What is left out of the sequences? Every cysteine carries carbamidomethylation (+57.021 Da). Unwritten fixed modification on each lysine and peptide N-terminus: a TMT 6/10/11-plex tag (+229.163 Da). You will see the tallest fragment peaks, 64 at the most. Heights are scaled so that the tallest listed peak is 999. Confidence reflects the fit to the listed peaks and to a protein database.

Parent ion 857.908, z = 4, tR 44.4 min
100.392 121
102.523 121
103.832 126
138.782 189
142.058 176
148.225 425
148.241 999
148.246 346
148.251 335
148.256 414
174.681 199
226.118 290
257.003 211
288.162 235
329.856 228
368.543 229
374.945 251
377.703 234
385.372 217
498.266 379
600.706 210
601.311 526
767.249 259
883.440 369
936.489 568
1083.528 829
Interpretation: AQDGPGQAEPPAATEAQGAGSENEPQAAAPEPR
Estimated confidence: 0.60
Observed mass: 3427.603 Da
Peak labels:
ion	m/z
y4	498.266
y9	936.489
b4	601.311
b7	883.440
b9	1083.528

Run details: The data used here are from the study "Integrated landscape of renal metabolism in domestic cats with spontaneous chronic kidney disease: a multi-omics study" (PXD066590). organism=Felis catus. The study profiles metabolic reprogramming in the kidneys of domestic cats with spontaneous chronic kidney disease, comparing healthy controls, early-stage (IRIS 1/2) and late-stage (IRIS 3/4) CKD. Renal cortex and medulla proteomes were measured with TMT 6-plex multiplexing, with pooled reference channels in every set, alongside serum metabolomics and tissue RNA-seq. The peptides come from proteins digested with trypsin. The instrument in this experiment was Orbitrap Fusion Lumos.